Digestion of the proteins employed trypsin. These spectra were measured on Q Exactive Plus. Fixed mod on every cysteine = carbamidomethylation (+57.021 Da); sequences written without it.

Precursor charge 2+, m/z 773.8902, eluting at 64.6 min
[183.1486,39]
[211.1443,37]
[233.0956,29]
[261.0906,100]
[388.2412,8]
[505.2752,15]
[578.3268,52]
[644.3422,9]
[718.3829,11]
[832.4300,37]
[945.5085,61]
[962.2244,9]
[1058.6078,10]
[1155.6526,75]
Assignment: MEMPILNNVSGSVR
How sure: 99%
Molecular formula: C64H111N19O21S2
Theoretical neutral mass: 1545.7643 Da
Precursor mass error: +1.0 ppm
Bond coverage: 7 of 13
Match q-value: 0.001
Order not fixed by the main ion series: M1-E2, N8-V9, S10-R14
Assignments: 505.2752 y5, 718.3829 y7, 832.4300 y8, 945.5085 y9, 1058.6078 y10, 1155.6526 y11, 578.3268 y11++, 261.0906 b2, 233.0956 a2, 183.1486 int. PI-CO, 211.1443 int. PI